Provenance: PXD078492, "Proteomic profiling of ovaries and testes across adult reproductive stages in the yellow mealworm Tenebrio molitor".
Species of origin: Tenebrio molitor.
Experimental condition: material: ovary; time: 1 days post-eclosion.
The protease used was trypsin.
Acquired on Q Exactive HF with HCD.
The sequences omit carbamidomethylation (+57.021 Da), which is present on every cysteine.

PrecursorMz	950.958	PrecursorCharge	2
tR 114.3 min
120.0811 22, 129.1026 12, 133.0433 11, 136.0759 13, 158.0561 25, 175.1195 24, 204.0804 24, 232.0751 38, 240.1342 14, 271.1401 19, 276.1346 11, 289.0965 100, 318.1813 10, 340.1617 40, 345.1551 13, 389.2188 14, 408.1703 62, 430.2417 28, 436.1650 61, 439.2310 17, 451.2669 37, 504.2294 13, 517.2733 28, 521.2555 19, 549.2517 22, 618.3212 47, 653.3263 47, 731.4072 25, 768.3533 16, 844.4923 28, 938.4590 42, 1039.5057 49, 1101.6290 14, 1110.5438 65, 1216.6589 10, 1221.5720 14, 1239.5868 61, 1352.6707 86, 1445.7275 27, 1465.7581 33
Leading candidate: CAGFILEATGLDSDLYR, 0.99
PTMs: only the fixed ones; Explained intensity: 71%; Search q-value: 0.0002; Protein match: Myosin heavy chain, muscle (GEV33_005107, A0A8J6HQ90)
Peak labels: 175.1195 y1, 451.2669 y3, 653.3263 y5, 768.3533 y6, 938.4590 y8, 1039.5057 y9, 1110.5438 y10, 1239.5868 y11, 1352.6707 y12, 1465.7581 y13, 232.0751 b2, 289.0965 b3, 436.1650 b4, 549.2517 b5, 1221.5720 y11-H2O, 133.0433 a1, 204.0804 a2, 408.1703 a4, 521.2555 a5, 276.1346 int. AGF, 318.1813 int. GFI, 389.2188 int. AGFI, 120.0811 immonium F, 136.0759 immonium Y